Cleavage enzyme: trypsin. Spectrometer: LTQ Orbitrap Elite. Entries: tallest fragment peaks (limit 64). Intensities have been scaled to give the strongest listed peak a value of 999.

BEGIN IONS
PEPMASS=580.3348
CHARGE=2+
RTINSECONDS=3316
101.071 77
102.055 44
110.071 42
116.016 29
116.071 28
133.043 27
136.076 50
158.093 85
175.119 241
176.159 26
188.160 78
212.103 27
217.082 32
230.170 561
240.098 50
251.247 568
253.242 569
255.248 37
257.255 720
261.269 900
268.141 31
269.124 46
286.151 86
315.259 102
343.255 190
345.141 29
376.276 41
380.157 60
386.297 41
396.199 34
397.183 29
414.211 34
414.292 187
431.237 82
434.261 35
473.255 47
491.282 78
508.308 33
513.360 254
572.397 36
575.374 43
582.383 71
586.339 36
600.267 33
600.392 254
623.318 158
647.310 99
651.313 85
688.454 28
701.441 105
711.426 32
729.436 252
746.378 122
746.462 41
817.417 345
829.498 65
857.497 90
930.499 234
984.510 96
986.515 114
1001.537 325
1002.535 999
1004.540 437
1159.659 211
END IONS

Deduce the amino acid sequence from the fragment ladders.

Precursor m/z 580.3348, charge 2+, neutral mass 1158.655 Da.

y series, C-terminal end first, starting from the mass of water plus a proton (19.018):
y1 175.119: +156.101 = R
y3 431.237: +256.118 = a gap consistent with Q + Q
y5 647.310: +216.073 = a gap that could be D + T, or E + S
y6 746.378: +99.068 = V
y7 817.417: +71.039 = A
From the last y ion up to MH+: 342.25 = L/I with the terminal +229.16

Series: b; read from: N-terminus; start: a proton (1.007):
b1 343.255: +342.248 = L/I with the terminal +229.16
b2 414.292: +71.037 = A
b3 513.360: +99.068 = V
b4 600.392: +87.032 = S
b5 729.436: +129.044 = E
b6 857.497: +128.061 = Q
Going from the last b ion to the whole peptide (MH+ minus water): 284.15 = a gap that could be Q + R

Given the precursor mass, the b ion at 857.497 and the y ion at 175.119 break bonds that are 128.05 apart: Q

The peptide that matches is [TMT6plex]-LAVSEQQR, with a calculated mass of 1158.656 Da. The steps do not tell L from I, so the letters chosen there are not shown by the ladders.

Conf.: very strong
Marked peaks: whole tag 230.170, y7 817.417, b4 600.392, b3 513.360, b5 729.436, y1 175.119, precursor 1159.659, b1 343.255, b2 414.292, y6 746.378, a5 701.441, a1 315.259, y5 647.310, b6 857.497, y2-NH3 286.151, y1-NH3 158.093, y3 431.237, immonium Q 101.071, b4-H2O 582.383, a6 829.498, immonium E 102.055, a2 386.297, a4 572.397, y3-NH3 414.211, b5-H2O 711.426, internal SEQ 345.141